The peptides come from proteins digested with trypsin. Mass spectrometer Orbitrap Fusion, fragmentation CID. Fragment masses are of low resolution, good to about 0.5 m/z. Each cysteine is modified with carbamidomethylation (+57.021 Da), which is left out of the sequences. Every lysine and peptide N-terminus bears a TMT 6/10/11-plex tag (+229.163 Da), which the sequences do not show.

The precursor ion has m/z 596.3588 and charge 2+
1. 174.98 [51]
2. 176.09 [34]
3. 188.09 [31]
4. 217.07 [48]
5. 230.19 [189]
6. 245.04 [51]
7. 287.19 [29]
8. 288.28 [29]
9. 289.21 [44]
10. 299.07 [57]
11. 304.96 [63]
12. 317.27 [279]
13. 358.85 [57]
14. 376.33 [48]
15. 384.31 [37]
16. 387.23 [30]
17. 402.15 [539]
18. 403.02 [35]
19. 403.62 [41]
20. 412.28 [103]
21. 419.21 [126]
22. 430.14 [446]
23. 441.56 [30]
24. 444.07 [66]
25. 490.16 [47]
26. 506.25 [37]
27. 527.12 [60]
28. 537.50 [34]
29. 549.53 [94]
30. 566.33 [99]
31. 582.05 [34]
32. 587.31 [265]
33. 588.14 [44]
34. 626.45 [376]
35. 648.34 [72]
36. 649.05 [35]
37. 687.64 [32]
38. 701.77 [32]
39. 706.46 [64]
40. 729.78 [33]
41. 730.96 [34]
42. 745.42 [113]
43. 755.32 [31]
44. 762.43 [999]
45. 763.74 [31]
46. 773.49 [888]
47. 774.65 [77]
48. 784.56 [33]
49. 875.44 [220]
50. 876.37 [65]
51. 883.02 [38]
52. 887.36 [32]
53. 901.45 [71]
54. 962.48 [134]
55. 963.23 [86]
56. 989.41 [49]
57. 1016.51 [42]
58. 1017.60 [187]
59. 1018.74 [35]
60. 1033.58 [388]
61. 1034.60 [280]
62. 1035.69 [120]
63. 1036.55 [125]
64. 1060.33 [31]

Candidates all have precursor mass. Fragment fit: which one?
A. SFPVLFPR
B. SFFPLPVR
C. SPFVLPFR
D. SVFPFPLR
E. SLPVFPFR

E. Matches among the b and y ions: 6 for A, 4 for B, 6 for C, 5 for D and 11 for E.

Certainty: 0.99
Annotated peaks: 174.98 = y1, 289.21 = a1, 317.27 = b1, 402.15 = a2, 412.28 = b2-H2O, 419.21 = y3, 430.14 = b2, 566.33 = y4, 587.31 = p-H2O²⁺, 626.45 = b4, 648.34 = y5-NH3, 745.42 = y6-NH3, 762.43 = y6, 773.49 = b5, 774.65 = b5+i, 875.44 = y7, 876.37 = y7+i, 1017.60 = b7, 1018.74 = b7+i